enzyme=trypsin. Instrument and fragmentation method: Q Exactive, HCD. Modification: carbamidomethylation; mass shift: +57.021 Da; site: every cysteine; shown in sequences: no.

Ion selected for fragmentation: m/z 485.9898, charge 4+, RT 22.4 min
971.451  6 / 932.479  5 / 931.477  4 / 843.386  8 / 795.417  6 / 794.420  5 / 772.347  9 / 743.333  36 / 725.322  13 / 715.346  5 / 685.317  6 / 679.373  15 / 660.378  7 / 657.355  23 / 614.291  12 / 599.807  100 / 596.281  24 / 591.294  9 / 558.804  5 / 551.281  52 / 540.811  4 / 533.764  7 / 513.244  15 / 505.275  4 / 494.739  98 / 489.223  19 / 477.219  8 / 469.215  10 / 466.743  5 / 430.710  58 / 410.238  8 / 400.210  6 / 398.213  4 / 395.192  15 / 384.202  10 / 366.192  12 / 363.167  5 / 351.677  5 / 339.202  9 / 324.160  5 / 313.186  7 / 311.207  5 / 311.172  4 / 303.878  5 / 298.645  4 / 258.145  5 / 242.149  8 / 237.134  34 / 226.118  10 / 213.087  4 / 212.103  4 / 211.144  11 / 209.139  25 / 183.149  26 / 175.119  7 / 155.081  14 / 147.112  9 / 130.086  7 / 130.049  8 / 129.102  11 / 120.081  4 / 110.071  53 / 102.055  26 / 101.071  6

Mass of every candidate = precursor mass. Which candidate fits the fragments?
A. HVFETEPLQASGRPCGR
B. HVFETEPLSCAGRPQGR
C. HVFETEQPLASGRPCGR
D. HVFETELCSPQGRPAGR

A (HVFETEPLQASGRPCGR).

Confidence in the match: very strong
Peak annotations: y11++ (599.807), y9++ (494.739), y8++ (430.710), imm(H) (110.071), y10++ (551.281), b6 (743.333), b2 (237.134), imm(E) (102.055), internal-PL-CO (183.149), a2 (209.139), b5-H2O (596.281), y4 (489.223), y7++ (395.192), b4 (513.244), b6-H2O (725.322), b5 (614.291), b3-H2O (366.192), internal-PL (211.144), b3 (384.202), y7-NH3 (772.347), internal-PLQ (339.202), y11-NH3++ (591.294), internal-LQ (242.149), internal-PLQA (410.238), y8-NH3 (843.386), internal-LQA (313.186), y1 (175.119), y11+++ (400.210), imm(Q) (101.071), y6-NH3 (685.317), y9-NH3 (971.451), y6++ (351.677), b6-H2O++ (363.167), internal-SGRP (398.213), b5-H2O++ (298.645), imm(F) (120.081)